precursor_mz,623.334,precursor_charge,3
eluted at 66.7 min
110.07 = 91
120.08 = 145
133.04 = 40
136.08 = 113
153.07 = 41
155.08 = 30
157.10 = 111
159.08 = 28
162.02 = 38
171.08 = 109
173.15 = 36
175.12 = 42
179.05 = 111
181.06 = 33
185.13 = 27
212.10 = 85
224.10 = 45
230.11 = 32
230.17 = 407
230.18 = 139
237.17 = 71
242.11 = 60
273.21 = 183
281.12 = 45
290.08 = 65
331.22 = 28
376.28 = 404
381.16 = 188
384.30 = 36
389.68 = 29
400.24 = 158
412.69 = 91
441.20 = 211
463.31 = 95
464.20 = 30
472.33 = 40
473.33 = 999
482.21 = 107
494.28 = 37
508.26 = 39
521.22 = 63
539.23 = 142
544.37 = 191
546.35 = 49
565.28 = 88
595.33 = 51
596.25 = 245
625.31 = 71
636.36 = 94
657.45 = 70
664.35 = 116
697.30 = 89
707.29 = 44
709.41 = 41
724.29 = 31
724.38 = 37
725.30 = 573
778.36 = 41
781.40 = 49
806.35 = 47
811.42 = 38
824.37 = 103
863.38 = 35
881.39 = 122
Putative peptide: [TMT6plex]-C[Trioxidation]TGGEVGATSALAPK[TMT6plex] (highly likely)
Formula: C72[13C]8H136N18[15N]2O28S; Calculated mass: 1866.9763 Da; Matched intensity: 60%; Species: Homo sapiens; Stretches of unproven order: A8-A11
Peak assignments: 376.28 is y1, 473.33 is y2, 237.17 is y2²⁺, 544.37 is y3, 657.45 is y4, 381.16 is b1, 482.21 is b2, 539.23 is b3, 596.25 is b4, 725.30 is b5, 824.37 is b6, 881.39 is b7, 464.20 is b2-H2O, 521.22 is b3-H2O, 707.29 is b5-H2O, 806.35 is b6-H2O, 863.38 is b7-H2O, 697.30 is a5, 157.10 is VG internal, 159.08 is TG internal, 185.13 is AL internal, 212.10 is GAT-H2O internal, 230.11 is GAT internal, 230.17 is cleaved tag

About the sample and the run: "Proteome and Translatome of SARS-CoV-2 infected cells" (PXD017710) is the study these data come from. The sample originates from Homo sapiens. Sample details: run type: fraction series; material: cells; fraction: 3. The proteins had been digested by trypsin. Spectra were recorded on Q Exactive HF using HCD fragmentation.